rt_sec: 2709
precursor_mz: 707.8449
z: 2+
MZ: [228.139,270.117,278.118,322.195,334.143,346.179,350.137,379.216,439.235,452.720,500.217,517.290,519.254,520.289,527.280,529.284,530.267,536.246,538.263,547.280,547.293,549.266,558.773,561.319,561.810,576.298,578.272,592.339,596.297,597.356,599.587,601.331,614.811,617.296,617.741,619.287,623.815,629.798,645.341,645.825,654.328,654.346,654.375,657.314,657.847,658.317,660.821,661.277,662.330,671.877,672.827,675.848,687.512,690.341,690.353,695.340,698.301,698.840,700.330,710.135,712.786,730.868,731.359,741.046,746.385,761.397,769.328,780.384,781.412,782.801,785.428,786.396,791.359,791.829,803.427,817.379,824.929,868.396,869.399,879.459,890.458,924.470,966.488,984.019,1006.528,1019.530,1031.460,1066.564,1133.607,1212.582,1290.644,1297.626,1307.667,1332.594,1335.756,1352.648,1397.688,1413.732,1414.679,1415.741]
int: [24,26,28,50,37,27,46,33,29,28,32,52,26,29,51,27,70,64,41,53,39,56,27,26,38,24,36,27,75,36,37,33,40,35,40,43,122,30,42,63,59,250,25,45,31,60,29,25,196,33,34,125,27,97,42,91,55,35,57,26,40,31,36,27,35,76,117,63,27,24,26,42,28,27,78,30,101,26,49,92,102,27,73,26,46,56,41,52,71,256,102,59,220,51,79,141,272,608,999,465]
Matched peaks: 350.14 is b3+; 536.25 is b5+; 538.26 is y4+; 617.30 is b6-H2O+; 657.31 is y11++; 675.85 is parent-CH4SO++; 698.84 is parent-H2O++; 780.38 is y6+; 879.46 is y7+; 966.49 is y8+; 1212.58 is y10+; 1414.68 is parent+
Shortlist:
  TTM[Oxidation]VSVLEESFR (90%)
Mass error: -4.1 ppm; Share of listed intensity explained: 24%; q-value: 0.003; Neutral mass: 1413.675 Da; Residues the ladder does not order: L7-E8, E9-R12

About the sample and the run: Peptides were produced with trypsin as the protease. Acquired on timsTOF Pro.